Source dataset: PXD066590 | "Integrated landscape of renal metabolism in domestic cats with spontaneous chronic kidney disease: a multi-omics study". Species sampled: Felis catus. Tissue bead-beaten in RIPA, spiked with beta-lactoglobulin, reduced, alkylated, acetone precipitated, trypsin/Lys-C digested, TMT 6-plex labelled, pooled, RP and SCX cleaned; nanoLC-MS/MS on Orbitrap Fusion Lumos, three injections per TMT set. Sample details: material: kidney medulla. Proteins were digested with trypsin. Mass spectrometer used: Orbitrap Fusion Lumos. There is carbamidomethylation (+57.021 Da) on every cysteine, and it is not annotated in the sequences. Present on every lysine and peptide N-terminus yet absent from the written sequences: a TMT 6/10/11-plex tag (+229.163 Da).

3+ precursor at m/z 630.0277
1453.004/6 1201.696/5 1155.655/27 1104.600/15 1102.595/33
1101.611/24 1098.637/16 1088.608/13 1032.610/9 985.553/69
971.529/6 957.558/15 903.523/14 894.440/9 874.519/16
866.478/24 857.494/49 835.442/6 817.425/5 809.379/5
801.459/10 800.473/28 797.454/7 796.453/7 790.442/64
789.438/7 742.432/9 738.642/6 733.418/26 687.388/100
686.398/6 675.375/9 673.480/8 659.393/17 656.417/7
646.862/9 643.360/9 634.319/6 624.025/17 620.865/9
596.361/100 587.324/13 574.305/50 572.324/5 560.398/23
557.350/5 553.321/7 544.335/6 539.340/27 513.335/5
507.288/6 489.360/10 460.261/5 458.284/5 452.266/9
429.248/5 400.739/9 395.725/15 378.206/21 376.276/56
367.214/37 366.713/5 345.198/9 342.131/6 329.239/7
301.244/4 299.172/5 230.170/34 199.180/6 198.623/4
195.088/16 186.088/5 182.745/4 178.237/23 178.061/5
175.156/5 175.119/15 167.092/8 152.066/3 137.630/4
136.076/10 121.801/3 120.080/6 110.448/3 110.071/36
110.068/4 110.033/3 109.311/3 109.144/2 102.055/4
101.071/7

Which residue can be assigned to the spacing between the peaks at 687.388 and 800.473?
The separation is 113.085, consistent with leucine or isoleucine (L/I) at residue mass 113.084.

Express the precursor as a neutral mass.
1887.061 Da = 3 × (m/z − 1.00728).

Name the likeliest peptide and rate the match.
ETNILGQIGHGYK (98%)

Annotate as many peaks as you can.
y1+ (376.276) | y2+ (539.340) | y3+ (596.361) | y4+ (733.418) | y4++ (367.214) | y5+ (790.442) | y5++ (395.725) | y6+ (903.523) | y6++ (452.266) | y8+ (1088.608) | y9+ (1201.696) | b2+ (460.261) | b3+ (574.305) | b4+ (687.388) | b5+ (800.473) | b6+ (857.494) | b7+ (985.553) | b8+ (1098.637) | b9+ (1155.655) | b10++ (646.862) | b11++ (675.375) | a4+ (659.393) | a7+ (957.558) | prec-H2O+++ (624.025) | internal GH-CO (167.092) | internal GQ (186.088) | internal GH (195.088) | internal LGQ (299.172) | immonium Q (101.071) | immonium E (102.055) | immonium H (110.071) | immonium Y (136.076) | intact tag (230.170)

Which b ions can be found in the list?
b2, b3, b4, b5, b6, b7, b8, b9, b10 and b11.

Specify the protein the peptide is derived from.
Short/branched chain specific acyl-CoA dehydrogenase, mitochondrial (ACADSB, A0ABI7X857), residues 308 to 320.